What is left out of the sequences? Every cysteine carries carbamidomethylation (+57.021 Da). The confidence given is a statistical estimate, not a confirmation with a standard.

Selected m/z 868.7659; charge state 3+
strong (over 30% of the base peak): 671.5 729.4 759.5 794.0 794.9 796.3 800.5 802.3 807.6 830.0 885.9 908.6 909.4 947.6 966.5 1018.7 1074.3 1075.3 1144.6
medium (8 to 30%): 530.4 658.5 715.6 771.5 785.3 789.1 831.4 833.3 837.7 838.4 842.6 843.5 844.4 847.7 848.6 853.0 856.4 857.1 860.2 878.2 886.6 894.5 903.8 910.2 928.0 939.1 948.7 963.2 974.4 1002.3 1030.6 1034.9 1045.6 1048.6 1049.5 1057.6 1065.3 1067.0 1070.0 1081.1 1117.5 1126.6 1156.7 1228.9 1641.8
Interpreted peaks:
y9+ 1057.6
y10+ 1156.7
y15++ 807.6
y17++ 908.6
y18++ 966.5
y19++ 1030.6
y20++ 1074.3
y21+++ 759.5
y22+++ 802.3
b10+ 1048.6
b19++ 1002.3
b20++ 1067.0
y20-H2O++ 1065.3
b9-NH3+ 974.4
b11-H2O+ 1117.5
y6+ or b14-H2O++ 715.6
Proposed peptide: AEEKSEDMAGSIEAVVDKLEGQLR - high, 99%
Mods: none; Error: +0.4 ppm; Share of listed intensity explained: 30%; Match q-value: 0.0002; Source protein: Ribosome hibernation promoting factor (hpf, A0A0U3FI06); Protein positions: 63-86; Protein's organism: Eubacterium limosum

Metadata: Sample: Eubacterium limosum. Anaerobic cultures harvested at OD600 0.45; cryogrinding, RIPA and urea/thiourea lysis, TCA precipitation, trypsin digestion; 2D LC (high-pH C18, 8 fractions, then low-pH C18) on Orbitrap Fusion with CID/ETD ion-trap MS2. Recorded for this sample: strain: ATCC 8486; material: cells; medium: defined medium with 50 mM proline betaine; treatment: growth substrate proline betaine. The enzyme used for digestion was trypsin. The mass spectrometer was Orbitrap Fusion. Fragment tolerance: 0.5 m/z.